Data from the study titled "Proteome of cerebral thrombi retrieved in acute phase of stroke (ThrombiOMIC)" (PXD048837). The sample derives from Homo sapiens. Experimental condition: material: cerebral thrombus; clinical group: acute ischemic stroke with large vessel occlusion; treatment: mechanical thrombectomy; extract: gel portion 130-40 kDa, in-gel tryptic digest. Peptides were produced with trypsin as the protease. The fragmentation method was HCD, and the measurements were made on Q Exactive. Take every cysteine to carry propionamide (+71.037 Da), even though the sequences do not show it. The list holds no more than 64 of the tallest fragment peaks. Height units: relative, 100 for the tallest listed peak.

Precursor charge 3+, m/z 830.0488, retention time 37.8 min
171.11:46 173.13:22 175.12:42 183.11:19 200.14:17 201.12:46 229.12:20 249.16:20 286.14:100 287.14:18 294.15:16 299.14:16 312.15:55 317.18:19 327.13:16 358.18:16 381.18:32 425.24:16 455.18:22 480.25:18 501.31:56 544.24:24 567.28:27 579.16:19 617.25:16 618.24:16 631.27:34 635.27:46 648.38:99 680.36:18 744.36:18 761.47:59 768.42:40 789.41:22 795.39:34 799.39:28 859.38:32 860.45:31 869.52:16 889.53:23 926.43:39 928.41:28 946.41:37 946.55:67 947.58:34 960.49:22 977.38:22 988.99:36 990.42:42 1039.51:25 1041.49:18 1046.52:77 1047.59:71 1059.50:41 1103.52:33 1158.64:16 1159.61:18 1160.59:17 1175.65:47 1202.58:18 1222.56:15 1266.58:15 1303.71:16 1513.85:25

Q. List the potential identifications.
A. QVEDYPVDIYYLMDLSYSM(ox)K - 0.99

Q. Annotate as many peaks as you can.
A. 200.14 -> a2, 294.15 -> y2, 312.15 -> PVD internal, 317.18 -> y3-64, 381.18 -> y3, 425.24 -> PVDI internal, 455.18 -> b4-17, 480.25 -> y4-64, 544.24 -> y4, 567.28 -> y5-64, 617.25 -> b5-18, 618.24 -> b5-17, 631.27 -> y5, 635.27 -> b5, 680.36 -> y6-64, 744.36 -> y6, 795.39 -> y7-64, 859.38 -> y7, 926.43 -> y8-64, 928.41 -> b8-18, 946.41 -> b8, 990.42 -> y8, 1039.51 -> y9-64, 1041.49 -> b9-18, 1059.50 -> b9, 1202.58 -> y10-64, 1222.56 -> b10, 1266.58 -> y10

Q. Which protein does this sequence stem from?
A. Integrin beta-3 (ITGB3, P05106), residues 132 to 151.